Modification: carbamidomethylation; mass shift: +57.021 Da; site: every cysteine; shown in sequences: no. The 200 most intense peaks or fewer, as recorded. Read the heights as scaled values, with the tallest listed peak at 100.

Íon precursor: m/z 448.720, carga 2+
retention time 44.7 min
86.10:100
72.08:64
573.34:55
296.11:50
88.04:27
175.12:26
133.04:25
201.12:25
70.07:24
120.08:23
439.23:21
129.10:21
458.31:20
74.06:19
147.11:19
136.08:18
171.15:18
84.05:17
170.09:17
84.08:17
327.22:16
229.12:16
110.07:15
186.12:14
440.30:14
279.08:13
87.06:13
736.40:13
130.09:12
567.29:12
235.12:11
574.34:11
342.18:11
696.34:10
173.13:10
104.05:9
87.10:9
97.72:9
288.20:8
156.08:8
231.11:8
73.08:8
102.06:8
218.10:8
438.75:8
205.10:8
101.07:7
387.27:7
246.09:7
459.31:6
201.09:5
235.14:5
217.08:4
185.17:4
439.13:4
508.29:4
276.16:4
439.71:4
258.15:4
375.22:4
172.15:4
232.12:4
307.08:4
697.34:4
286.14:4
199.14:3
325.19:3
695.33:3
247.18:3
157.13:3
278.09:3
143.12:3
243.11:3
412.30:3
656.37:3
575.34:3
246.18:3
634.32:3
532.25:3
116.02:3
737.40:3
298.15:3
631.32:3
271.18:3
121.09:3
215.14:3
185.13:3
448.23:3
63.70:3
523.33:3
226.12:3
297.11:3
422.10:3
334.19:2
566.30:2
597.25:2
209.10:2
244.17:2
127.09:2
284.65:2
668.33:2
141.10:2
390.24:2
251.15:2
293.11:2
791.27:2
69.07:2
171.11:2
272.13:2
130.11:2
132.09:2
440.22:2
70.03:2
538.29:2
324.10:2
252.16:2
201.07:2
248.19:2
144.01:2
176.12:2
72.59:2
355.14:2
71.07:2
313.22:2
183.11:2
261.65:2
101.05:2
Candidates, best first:
1. CYDAVIR, confident
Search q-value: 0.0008
Protein: Phospholipase A2-like central domain-containing protein (NEMVEDRAFT_v1g106450, A7S6H4)
Organism: Nematostella vectensis
Observed mass: 895.425 Da
Peak labels:
ion	m/z
immonium V	72.08
immonium V 13C	73.08
immonium L/I	86.10
immonium L/I 13C	87.10
immonium D	88.04
a1	133.04
immonium Y	136.08
y1	175.12
y1 13C	176.12
y2-NH3	271.18
internal-DAV	286.14
y2	288.20
a2	296.11
a2 13C	297.11
b2	324.10
y3	387.27
b3	439.13
precursor-H2O 2+	439.71
precursor-H2O 2+ 13C	440.22
y4-H2O	440.30
y4	458.31
y4 13C	459.31
y5	573.34
y5 13C	574.34
y5 13C2	575.34
y6	736.40
y6 13C	737.40

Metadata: The sample is from Nematostella vectensis. Conditions of this sample: material: whole polyps (3 females pooled); strain: North Carolina population; treatment: control (20 °C, normal conditions). Proteins were digested with trypsin. The mass spectrometer used was Q Exactive, with HCD as the fragmentation method.